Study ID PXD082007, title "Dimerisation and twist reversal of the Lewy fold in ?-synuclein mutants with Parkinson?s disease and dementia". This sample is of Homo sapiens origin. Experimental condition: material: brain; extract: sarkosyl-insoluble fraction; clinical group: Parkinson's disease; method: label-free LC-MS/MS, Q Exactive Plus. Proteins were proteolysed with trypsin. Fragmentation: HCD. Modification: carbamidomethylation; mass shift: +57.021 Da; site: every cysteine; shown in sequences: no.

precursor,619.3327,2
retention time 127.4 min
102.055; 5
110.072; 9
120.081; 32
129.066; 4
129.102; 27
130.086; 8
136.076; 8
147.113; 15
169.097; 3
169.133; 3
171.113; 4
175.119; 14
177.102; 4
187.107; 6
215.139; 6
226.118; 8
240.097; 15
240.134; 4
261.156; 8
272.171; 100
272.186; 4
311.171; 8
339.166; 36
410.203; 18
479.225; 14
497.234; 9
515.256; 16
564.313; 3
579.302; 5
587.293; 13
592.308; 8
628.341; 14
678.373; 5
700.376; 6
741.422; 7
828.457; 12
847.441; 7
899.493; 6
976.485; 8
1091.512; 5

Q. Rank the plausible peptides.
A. [Gln->pyro-Glu]-QQVASLIGADPR
Probability: 99%
Other possibilities: n/a

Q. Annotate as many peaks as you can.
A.
m/z 129.066: int. GA
m/z 171.113: int. VA
m/z 175.119: y1
m/z 240.097: b2
m/z 272.171: y2
m/z 311.171: a3
m/z 339.166: b3
m/z 410.203: b4
m/z 479.225: b5-H2O
m/z 497.234: b5
m/z 515.256: y5
m/z 592.308: b6-H2O
m/z 628.341: y6
m/z 741.422: y7
m/z 828.457: y8
m/z 899.493: y9

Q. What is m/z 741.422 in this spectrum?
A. m/z 741.422 = y7; the last 7 residues (LIGADPR), charge 1+.

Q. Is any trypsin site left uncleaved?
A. Zero.